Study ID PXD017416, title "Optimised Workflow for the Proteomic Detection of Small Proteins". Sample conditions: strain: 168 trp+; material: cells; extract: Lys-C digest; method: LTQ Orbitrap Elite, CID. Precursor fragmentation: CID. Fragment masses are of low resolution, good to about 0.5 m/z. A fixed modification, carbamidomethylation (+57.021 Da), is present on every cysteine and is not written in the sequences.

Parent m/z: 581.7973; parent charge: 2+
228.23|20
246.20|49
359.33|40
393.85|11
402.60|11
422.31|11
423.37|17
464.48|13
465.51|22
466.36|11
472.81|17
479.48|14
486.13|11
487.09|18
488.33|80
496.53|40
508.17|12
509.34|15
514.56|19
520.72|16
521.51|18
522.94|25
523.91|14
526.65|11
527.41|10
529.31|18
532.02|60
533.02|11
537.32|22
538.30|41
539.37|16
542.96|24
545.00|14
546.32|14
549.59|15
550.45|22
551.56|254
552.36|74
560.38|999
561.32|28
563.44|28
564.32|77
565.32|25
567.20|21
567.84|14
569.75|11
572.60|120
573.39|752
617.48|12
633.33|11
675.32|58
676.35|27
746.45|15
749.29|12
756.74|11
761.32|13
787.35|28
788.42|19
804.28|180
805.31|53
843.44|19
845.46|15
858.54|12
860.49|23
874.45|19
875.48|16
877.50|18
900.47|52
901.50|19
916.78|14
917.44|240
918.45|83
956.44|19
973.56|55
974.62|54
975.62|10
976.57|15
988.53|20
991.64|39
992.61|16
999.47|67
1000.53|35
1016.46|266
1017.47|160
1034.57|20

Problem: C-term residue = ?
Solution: Lysine, i.e. K.

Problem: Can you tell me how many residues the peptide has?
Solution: Number of residues: 9.

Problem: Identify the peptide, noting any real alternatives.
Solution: {"(carb)-QMSREELVK": "90%"}

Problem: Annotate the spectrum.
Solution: 246.20 = y2, 359.33 = y3, 488.33 = y4, 860.49 = y7, 991.64 = y8, 675.32 = b5, 804.28 = b6, 917.44 = b7, 1016.46 = b8, 228.23 = y2-H2O, 973.56 = y8-H2O, 787.35 = b6-NH3, 900.47 = b7-NH3, 999.47 = b8-NH3, 988.53 = a8, 572.60 = precursor-H2O^2, 676.35 = b5+i, 805.31 = b6+i, 901.50 = b7-NH3+i, 918.45 = b7+i, 992.61 = y8+i, 1000.53 = b8-NH3+i, 1017.47 = b8+i

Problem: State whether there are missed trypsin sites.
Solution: 1 (after R4).

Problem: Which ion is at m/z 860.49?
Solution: That peak, m/z 860.49, is y7: the last 7 residues (SREELVK), charge 1+.

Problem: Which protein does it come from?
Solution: Aminopeptidase AmpS (ampS, P39762), residues 361 to 369.